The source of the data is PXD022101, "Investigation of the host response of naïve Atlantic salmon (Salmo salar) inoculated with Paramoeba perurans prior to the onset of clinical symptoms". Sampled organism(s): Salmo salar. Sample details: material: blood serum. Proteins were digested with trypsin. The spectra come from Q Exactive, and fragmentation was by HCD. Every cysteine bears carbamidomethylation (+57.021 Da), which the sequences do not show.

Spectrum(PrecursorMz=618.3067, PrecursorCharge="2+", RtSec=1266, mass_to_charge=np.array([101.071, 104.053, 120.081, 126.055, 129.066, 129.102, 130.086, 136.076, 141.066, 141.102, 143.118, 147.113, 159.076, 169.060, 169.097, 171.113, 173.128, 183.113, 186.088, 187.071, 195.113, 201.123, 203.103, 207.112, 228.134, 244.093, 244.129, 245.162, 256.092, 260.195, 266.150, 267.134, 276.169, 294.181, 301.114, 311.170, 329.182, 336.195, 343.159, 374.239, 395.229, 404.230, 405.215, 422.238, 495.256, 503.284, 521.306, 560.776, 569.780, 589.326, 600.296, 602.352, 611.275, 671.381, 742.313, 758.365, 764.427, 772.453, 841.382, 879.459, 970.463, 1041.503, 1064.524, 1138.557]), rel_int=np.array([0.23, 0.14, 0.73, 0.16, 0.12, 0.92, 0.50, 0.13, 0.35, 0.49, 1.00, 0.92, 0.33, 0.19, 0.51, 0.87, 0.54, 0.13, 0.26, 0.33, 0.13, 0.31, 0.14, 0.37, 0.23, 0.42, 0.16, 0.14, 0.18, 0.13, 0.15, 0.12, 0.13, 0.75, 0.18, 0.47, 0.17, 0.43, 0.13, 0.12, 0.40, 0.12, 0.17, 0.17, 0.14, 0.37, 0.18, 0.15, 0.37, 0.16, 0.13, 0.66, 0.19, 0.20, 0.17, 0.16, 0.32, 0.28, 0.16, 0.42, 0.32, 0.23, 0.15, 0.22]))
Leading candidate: PPASGSNMVTFK
Reliability: 99%
Modified residues: none; Calculated monoisotopic mass: 1234.6016 Da; Bond coverage: 8 of 11; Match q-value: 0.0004; Protein: Transferrin receptor protein 1 (tfr1a, A0A1S3QWQ7); Protein's organism: Salmo salar; Measured neutral mass: 1234.599 Da; Termini: one end was not made by the enzyme; Order not fixed by the main ion series: S4-N7
Interpreted peaks:
104.053	M immonium
120.081	F immonium
129.102	y1-H2O
130.086	y1-NH3
147.113	y1
195.113	b2
266.150	b3
276.169	y2-H2O
294.181	y2
395.229	y3
560.776	y11-H2O^2+
569.780	y11^2+
611.275	b7
742.313	b8
841.382	b9
970.463	y9
1041.503	y10
1138.557	y11